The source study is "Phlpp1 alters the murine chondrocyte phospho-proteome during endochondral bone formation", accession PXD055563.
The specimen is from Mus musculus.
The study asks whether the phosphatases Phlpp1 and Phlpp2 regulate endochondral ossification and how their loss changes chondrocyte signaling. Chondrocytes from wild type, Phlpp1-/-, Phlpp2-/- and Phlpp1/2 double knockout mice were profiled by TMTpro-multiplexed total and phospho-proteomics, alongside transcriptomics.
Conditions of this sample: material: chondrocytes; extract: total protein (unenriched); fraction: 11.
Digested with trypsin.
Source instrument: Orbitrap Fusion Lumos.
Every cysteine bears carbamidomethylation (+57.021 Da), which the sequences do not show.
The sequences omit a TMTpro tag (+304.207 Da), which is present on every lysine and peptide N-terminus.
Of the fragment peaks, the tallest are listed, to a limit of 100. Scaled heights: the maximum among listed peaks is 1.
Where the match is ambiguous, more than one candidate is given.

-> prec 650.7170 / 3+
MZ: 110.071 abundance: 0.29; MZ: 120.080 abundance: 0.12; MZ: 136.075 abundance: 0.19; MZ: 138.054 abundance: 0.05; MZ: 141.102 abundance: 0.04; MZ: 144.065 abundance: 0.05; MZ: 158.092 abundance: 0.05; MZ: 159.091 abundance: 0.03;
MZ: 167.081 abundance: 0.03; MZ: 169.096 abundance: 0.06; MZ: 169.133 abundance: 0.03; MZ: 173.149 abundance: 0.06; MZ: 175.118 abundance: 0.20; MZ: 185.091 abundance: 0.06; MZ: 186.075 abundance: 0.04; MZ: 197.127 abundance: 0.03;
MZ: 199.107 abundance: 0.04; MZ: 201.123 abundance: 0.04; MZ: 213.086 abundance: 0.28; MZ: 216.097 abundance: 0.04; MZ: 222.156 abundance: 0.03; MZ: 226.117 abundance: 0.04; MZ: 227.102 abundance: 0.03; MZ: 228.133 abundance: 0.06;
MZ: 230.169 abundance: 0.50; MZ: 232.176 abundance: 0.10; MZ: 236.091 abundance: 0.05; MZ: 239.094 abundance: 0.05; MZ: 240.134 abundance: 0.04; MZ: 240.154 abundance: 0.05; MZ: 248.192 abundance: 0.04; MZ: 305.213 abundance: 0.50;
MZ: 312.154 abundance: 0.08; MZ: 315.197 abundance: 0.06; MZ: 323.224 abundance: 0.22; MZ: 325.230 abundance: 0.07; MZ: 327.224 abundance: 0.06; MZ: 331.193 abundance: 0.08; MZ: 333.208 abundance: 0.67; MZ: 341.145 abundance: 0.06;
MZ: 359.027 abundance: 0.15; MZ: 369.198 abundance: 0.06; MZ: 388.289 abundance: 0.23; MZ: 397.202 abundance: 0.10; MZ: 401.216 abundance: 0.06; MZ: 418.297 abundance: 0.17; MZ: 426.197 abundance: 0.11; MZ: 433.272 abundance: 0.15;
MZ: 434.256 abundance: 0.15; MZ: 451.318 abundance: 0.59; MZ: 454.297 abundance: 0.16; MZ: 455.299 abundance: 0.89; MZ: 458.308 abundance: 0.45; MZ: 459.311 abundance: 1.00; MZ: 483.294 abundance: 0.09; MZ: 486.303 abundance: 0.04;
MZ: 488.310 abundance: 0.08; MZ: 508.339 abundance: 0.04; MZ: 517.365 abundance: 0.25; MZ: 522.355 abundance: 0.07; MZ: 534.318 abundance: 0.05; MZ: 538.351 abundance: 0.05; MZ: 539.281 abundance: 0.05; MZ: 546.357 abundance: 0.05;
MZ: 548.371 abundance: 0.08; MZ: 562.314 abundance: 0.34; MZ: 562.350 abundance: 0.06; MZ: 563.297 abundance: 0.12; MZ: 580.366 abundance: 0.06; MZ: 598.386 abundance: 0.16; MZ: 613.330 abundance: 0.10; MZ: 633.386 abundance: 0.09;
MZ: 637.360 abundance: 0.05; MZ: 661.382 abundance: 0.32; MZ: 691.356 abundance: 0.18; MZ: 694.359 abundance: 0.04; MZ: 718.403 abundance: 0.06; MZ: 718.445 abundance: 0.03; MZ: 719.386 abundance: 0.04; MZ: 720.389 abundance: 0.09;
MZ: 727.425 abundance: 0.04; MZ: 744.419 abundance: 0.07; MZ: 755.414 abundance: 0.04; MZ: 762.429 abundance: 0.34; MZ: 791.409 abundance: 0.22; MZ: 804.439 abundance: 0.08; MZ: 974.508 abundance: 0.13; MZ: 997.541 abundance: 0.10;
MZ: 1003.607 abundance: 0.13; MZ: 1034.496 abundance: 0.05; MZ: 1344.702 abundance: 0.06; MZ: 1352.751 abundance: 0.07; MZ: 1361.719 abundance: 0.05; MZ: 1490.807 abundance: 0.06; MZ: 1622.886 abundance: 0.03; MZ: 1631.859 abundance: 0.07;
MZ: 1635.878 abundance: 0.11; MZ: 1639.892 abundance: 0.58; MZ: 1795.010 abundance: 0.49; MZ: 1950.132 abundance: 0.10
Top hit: EELDKEFK
Confidence: 90%
Also possible: none
Formula: C70[13C]21H147N13[15N]6O26; Theoretical neutral mass: 1949.1291 Da; Precursor error: +0.0 ppm; Intensity explained: 15%; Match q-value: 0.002; Protein: Protein LSM14 homolog B (Lsm14b, Q8CGC4); Position in protein: 265-272; Taxon: Mus musculus; Neutral mass: 1949.129 Da; Order taken from the database: L3-D4
Peak labels: y1 451.318, y2 598.386, y3 727.425, y4 2+ 580.366, b1 434.256, b2 563.297, b4 791.409, b6 1352.751, parent 1950.132, imm(F) 120.080, cleaved tag 305.213